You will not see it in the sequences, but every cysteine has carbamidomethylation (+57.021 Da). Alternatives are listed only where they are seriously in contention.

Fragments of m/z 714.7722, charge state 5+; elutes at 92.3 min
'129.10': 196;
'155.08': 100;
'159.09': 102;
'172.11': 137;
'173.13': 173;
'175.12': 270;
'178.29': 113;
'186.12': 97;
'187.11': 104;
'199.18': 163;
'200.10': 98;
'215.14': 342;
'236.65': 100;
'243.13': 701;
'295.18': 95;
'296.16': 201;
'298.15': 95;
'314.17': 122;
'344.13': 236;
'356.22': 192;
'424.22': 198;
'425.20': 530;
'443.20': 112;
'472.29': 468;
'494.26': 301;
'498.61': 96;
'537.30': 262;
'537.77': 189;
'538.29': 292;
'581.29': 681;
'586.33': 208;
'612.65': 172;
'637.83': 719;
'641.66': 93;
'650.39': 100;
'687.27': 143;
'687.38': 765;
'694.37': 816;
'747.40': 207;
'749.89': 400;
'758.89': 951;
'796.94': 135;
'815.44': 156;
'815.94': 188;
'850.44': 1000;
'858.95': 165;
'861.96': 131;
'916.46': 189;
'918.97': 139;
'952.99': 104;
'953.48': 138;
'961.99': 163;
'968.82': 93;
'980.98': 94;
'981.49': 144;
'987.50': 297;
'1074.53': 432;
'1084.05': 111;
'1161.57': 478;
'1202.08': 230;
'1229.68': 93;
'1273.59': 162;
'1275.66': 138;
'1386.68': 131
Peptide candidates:
- QALELLGKWKPMDVEDSLELLSSHYTNPTVR, probability 0.99
Molecular formula: C159H253N41O50S
Calculated mass: 3568.8236 Da
Precursor mass error: +0.3 ppm
Backbone bonds with an ion: 17 of 30
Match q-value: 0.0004
From protein: Phosphatidylinositol 3-kinase catalytic subunit type 3 (PIK3C3, Q8NEB9)
Location: 347-377
Taxon: Homo sapiens
Neutral mass: 3568.825 Da
Residues whose order the peaks leave open: Q1-A2, L3-K10, P11-V14, P28-V30
Peak annotations: 175.12 [y1] | 472.29 [y4] | 236.65 [y4^2+] | 586.33 [y5] | 687.38 [y6] | 850.44 [y7] | 987.50 [y8] | 494.26 [y8^2+] | 1074.53 [y9] | 537.77 [y9^2+] | 1161.57 [y10] | 581.29 [y10^2+] | 637.83 [y11^2+] | 694.37 [y12^2+] | 758.89 [y13^2+] | 815.44 [y14^2+] | 858.95 [y15^2+] | 916.46 [y16^2+] | 980.98 [y17^2+] | 1202.08 [y21^2+] | 200.10 [b2] | 749.89 [y13-18^2+] | 295.18 [b3-18] | 296.16 [b3-17] | 424.22 [b4-18] | 425.20 [b4-17] | 538.29 [b5-17] | 650.39 [b6-18] | 747.40 [b13-17^2+] | 796.94 [b14-17^2+] | 918.97 [b16-17^2+] | 961.99 [b17-18^2+] | 172.11 [a2] | 186.12 [int(GK)] | 215.14 [int(LE-28)] | 243.13 [int(LE)] | 314.17 [int(ALE)] | 344.13 [int(PMD)] | 356.22 [int(LEL)] | 443.20 [int(PMDV)] | 687.27 [int(PMDVED)] | 159.09 [immonium W] | 815.94 [y14^2+ 13C] | 981.49 [y17^2+ 13C]

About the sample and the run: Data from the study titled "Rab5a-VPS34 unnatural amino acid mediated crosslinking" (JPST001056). Origin (species): Homo sapiens. The study maps where GTP-bound Rab5a binds the human VPS34 lipid kinase complex II, using a Rab5a mutant carrying the crosslinking unnatural amino acid BrCO6K at position 84. Purified VPS34 alone or complex II was incubated with Rab5a-GTP-BrCO6K. The crosslinked gel band near 126 kDa from each reaction was analysed by LC-MS/MS to identify crosslinked residues. Sample conditions: material: SDS-PAGE gel band of crosslinked product (~126 kDa); treatment: crosslinking with Rab5a(Q79L)-GTP carrying BrCO6K at position 84; crosslinking partner: VPS34 complex II. Protease used: trypsin. The experiment used Orbitrap Fusion Lumos as its mass spectrometer.